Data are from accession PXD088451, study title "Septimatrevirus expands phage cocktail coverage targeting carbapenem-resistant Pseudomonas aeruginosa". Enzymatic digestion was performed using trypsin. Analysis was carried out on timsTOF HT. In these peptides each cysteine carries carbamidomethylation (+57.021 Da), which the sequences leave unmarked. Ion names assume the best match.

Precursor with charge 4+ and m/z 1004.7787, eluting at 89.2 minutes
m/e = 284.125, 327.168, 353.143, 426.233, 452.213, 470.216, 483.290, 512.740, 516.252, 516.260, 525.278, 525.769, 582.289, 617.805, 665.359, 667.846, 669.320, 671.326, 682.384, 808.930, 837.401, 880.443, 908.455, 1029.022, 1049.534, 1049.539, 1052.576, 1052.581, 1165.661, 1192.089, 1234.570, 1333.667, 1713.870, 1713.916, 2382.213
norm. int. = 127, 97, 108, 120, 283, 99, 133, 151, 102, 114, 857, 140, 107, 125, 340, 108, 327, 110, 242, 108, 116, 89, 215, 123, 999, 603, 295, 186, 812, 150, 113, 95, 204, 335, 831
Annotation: y9 1049.54, y9++ 525.28, y16++ 808.93, y17 1713.87, y21++ 1029.02, y24 2382.21, b5 483.29, b7 682.38, b10 1052.58, b11 1165.66, y9-H2O++ 516.26, y27-NH3++ 1333.67, b7-NH3 665.36, b17-H2O 1713.92, internal PAD 284.13, internal AAPS 327.17, internal PSAAV 426.23
Proposed peptides:
1) AQLGLAQLQEIPADSVPLDASGQPAAPSAAVPSSTQLNFR (prob. 60%)
Neutral mass: 4015.086 Da